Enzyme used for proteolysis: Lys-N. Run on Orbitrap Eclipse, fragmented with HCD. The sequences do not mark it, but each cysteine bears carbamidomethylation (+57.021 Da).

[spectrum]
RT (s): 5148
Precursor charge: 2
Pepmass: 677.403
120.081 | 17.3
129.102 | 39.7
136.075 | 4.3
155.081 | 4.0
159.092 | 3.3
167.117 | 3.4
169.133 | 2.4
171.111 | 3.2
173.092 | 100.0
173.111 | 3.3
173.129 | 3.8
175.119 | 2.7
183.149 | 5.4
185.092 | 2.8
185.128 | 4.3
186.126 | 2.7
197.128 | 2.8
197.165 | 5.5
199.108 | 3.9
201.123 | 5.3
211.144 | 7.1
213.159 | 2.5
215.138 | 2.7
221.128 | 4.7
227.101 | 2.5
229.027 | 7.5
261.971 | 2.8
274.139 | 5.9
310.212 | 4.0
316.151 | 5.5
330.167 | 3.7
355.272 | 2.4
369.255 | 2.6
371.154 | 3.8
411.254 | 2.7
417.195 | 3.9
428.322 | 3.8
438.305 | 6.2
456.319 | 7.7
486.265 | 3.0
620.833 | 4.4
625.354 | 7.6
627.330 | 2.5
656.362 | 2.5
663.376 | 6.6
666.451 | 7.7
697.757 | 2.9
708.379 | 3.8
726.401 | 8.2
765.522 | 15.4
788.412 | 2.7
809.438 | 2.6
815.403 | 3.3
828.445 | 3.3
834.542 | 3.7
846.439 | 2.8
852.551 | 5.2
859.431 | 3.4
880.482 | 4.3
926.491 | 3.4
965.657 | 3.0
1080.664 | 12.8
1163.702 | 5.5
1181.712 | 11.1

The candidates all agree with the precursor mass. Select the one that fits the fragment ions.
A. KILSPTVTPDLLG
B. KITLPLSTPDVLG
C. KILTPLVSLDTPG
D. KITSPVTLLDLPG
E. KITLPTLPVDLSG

Answer C: KILTPLVSLDTPG. Matches (b and y ions) = 1 for A, 2 for B, 9 for C, 2 for D and 1 for E.

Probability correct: 99%
Labelled peaks:
155.081,y2-H2O
171.111,int(TP-CO)
173.092,y2
173.129,int(SL-CO)
183.149,int(PL-CO)
197.128,int(LT-H2O)
199.108,int(TP)
201.123,int(SL)
211.144,int(PL)
213.159,int(LV)
215.138,int(LT)
274.139,y3
310.212,int(PLV)
316.151,int(SLD)
330.167,int(LDT)
355.272,b3
371.154,y4-H2O
417.195,int(SLDT)
428.322,a4
438.305,b4-H2O
456.319,b4
625.354,int(PLVSLD)
666.451,b6
765.522,b7
834.542,b8-H2O
852.551,b8
880.482,y9-H2O
1080.664,b10
1163.702,b11-H2O
1181.712,b11